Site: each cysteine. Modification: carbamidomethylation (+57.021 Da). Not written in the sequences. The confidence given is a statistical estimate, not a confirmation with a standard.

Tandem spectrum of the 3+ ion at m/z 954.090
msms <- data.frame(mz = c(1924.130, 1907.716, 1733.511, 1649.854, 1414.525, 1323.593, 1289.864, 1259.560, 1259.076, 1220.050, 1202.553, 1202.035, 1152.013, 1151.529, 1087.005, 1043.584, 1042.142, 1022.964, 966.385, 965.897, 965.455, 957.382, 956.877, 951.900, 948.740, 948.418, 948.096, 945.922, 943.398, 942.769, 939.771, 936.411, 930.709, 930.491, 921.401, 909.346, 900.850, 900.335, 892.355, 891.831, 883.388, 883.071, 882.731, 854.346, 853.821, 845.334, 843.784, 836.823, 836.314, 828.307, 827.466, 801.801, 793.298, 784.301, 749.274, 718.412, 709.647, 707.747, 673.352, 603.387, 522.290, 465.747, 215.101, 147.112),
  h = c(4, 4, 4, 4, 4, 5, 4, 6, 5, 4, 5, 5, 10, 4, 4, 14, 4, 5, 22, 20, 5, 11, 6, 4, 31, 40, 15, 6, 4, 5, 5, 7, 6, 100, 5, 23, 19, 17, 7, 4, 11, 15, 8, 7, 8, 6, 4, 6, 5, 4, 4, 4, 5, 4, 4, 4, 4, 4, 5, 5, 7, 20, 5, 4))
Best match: VDENTEENHCGETSSQIPDDTLNKK - 0.99
Modifications: only the fixed ones; Theoretical neutral mass: 2859.2465 Da; Matched intensity: 66%; Neutral mass: 2859.248 Da; Order taken from the database: V1-D2, E7-N8, H9-E12, P18-D19, T21-K24
Explained peaks: 147.112: y1; 215.101: b2; 465.747: y8 2+; 522.290: y9 2+; 603.387: y5; 673.352: y12 2+; 718.412: y6; 749.274: b13-H2O 2+; 793.298: b14-NH3 2+; 801.801: b14 2+; 836.314: b15-H2O 2+; 836.823: b15-H2O 2+ isotope; 845.334: b15 2+; 882.731: y23 3+; 883.071: y23 3+ isotope; 900.335: b16-H2O 2+; 900.850: b16-NH3 2+; 909.346: b16 2+; 930.491: y8; 948.096: precursor-H2O 3+; 948.418: precursor-NH3 3+; 956.877: b17-H2O 2+; 957.382: b17-NH3 2+; 965.455: y17 2+; 965.897: b17 2+; 1043.584: y9; 1087.005: y19 2+; 1151.529: y20 2+; 1202.035: y21 2+; 1259.076: y22 2+; 1323.593: y23 2+; 1414.525: b12

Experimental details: Experimental condition: run type: standard. Fragmentation used: HCD. Sample: chemically synthesised peptides.